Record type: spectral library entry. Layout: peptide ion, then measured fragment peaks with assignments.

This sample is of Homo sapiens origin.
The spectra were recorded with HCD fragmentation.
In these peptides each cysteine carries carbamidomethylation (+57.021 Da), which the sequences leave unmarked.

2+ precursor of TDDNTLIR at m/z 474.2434
127.050 23
129.066 119
129.102 35
136.075 21
145.060 25
145.097 70
153.065 13
158.092 12 y1-NH3
171.076 304
173.056 50
173.128 35
175.119 257 y1
185.055 21
189.087 319 a2
199.071 43 b2-H2O
201.123 24
217.082 395 b2
223.977 24
231.060 32 int. DD
241.986 25
250.987 12
271.177 39 y2-NH3
288.202 172 y2
296.087 20
313.112 11 int. DNT-H2O
314.098 84 b3-H2O
331.124 26 int. DNT
332.108 83 b3
383.117 12
401.129 12
401.287 198 y3
426.196 12
428.140 28 b4-H2O
446.944 33
455.955 31
456.724 25
464.957 999
465.236 23 prec-H2O(2+)
465.732 32 prec-NH3(2+)
465.952 199
475.949 13
476.257 17
484.322 24 y4-H2O
502.335 254 y4
512.162 30
529.186 12 b5-H2O
547.200 21 b5
598.370 40 y5-H2O
599.352 86 y5-NH3
600.348 25
616.377 369 y5
618.317 35
632.354 13
713.391 59 y6-H2O
714.379 140 y6-NH3
731.403 985 y6
732.540 12
747.378 57
811.394 35
828.426 43 y7-H2O
829.406 93 y7-NH3
846.432 369 y7
856.411 23
857.405 36
Confidence: almost certain, 99%